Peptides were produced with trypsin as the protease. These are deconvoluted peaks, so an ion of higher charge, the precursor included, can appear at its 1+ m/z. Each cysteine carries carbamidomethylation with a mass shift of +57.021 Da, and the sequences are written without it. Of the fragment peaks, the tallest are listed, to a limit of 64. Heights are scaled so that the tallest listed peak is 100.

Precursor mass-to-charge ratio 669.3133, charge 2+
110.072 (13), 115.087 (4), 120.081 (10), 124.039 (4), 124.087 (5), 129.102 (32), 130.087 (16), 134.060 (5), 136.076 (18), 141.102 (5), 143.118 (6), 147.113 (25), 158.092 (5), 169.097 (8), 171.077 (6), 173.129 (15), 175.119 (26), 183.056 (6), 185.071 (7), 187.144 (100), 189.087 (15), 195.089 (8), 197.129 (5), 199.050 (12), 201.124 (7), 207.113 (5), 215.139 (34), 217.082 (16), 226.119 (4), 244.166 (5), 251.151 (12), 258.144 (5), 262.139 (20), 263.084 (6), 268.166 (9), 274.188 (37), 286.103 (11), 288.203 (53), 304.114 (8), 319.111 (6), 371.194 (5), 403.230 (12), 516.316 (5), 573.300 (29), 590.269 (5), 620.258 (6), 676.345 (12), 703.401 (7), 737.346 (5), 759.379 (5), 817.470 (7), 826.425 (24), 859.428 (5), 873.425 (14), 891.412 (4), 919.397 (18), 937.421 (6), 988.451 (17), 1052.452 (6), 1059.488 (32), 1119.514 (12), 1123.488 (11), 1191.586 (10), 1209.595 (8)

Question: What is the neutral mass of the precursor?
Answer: Computed: 1336.612 Da. Method: (m/z − 1.00728) × 2.

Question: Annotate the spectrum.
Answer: [(187.144, "a2"), (288.203, "y2"), (215.139, "b2"), (1059.488, "y9-CH4SO"), (175.119, "y1"), (988.451, "y8-CH4SO"), (873.425, "y7-CH4SO"), (403.230, "y3"), (676.345, "y5"), (1123.488, "y9"), (268.166, "b3-H2O"), (937.421, "y7"), (1052.452, "y8"), (759.379, "y6-CH4SO"), (516.316, "y4"), (158.092, "y1-NH3"), (197.129, "b2-H2O")]

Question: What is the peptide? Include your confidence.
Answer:
- TLADNM(+15.99)CIDLR	99%

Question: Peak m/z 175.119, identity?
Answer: Peak at m/z 175.119, assigned y1: the last residue (R), charge 1+.

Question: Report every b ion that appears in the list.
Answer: b2.

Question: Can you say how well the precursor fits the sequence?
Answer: m/z (calc) = 669.3130; error = +0.4 ppm.